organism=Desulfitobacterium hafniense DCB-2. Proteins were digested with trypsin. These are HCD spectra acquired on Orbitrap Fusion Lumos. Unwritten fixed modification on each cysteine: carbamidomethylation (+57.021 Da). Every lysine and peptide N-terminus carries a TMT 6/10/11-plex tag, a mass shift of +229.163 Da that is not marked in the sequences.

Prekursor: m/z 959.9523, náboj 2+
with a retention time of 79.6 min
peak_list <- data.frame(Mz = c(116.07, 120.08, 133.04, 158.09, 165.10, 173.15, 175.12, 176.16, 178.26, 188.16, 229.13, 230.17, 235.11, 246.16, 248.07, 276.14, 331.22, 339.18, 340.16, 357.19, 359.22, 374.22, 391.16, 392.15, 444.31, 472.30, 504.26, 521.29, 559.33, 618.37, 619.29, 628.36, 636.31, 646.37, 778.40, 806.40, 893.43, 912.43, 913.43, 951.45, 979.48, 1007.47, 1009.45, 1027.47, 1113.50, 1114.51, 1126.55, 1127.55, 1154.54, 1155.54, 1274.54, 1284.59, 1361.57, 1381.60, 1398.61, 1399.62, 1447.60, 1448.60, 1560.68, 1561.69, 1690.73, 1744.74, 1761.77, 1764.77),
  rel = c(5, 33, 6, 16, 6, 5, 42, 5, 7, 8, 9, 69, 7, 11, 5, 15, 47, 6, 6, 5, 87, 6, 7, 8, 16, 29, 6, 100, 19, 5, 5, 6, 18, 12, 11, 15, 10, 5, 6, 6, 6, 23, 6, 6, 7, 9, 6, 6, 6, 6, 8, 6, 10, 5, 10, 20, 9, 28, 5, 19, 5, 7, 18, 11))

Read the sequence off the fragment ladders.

Taking the precursor at m/z 959.9523 with its charge of 2+, we get a neutral mass of 1917.890 Da.

From the C-terminus, the y series, with water plus one proton (19.018) as its origin:
y1 175.12: +156.10 = R
y2 246.16: +71.04 = A
y3 374.22: +128.06 = Q
y4 521.29: +147.07 = F
y5 636.31: +115.02 = D
y7 912.43: +276.12 = possibly E + F (order not shown)
y9 1113.50: +201.07 = possibly N + S (order not shown)
y 1447.60: +334.10 = residues not identified by this step
y 1560.68: +113.08 = L/I
What is left from the last y ion to MH+: 358.22 = E with the terminal +229.16

b series from the N-terminal end, starting value H+ (1.007):
b1 359.22: +358.21 = E with the terminal +229.16
b2 472.30: +113.08 = L/I
b3 559.33: +87.03 = S
b4 646.37: +87.04 = S
b5 806.40: +160.03 = C(+57.02)
b6 893.43: +87.03 = S
b7 1007.47: +114.04 = N
b8 1154.54: +147.07 = F
b10 1398.61: +244.07 = possibly D + E, or M(+15.99) + P (order not shown)

Between the cleavages of b 1154.54 and y 636.31, by the precursor mass: 129.05 = E

The peptide that matches is EISSCSNFEDFQAR, with a calculated mass of 1917.873 Da. Caveat: nothing in these steps tells L from I.

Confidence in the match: 99%
Ions assigned: Imm-F (120.08); Imm-C(cam) (133.04); y1-NH3 (158.09); y1 (175.12); y2-NH3 (229.13); cleaved tag (230.17); y2 (246.16); int SC (248.07); int FQ (276.14); a1 (331.22); y3-NH3 (357.19); b1 (359.22); y3 (374.22); int NFE (391.16); int FED (392.15); a2 (444.31); b2 (472.30); y4-NH3 (504.26); y4 (521.29); b3 (559.33); a4 (618.37); y5-NH3 (619.29); b4-H2O (628.36); y5 (636.31); b4 (646.37); a5 (778.40); b5 (806.40); b6 (893.43); y7 (912.43); p-NH3++ (951.45); a7 (979.48); b7 (1007.47); y9 (1113.50); y9 iso1 (1114.51); a8 (1126.55); a8 iso1 (1127.55); b8 (1154.54); b8 iso1 (1155.54); b10 (1398.61); y12 (1447.60); y13 (1560.68)